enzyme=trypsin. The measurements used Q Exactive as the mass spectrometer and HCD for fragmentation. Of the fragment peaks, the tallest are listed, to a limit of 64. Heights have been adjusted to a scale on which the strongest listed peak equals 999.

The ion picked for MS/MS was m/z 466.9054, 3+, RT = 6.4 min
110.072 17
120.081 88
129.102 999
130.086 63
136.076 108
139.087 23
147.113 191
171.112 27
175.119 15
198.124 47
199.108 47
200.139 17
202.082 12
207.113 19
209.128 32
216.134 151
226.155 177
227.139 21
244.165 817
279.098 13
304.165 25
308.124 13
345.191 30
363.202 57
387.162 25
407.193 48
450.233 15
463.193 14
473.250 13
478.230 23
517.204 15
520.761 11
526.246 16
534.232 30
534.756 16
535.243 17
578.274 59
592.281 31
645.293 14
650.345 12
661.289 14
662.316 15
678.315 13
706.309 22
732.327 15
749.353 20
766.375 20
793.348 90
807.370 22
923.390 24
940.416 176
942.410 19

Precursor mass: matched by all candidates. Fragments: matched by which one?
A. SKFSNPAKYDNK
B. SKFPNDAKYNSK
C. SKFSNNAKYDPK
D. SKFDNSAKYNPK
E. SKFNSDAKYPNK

C, peptide SKFSNNAKYDPK.

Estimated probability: 99%
Peak identities: imm(F) 120.081 | y1-H2O+ 129.102 | y1-NH3+ 130.086 | imm(Y) 136.076 | y1+ 147.113 | b2-H2O+ 198.124 | b2-NH3+ 199.108 | AK internal 200.139 | SN internal 202.082 | b2+ 216.134 | y2-H2O+ 226.155 | y2-NH3+ 227.139 | y2+ 244.165 | YD internal 279.098 | b3-H2O+ 345.191 | b3+ 363.202 | SNNA internal 387.162 | KYD internal 407.193 | b4+ 450.233 | FSNN internal 463.193 | AKYD internal 478.230 | b9++ 520.761 | b10++ 578.274 | y5+ 650.345 | b6-NH3+ 661.289 | b6+ 678.315 | b7-NH3+ 732.327 | b7+ 749.353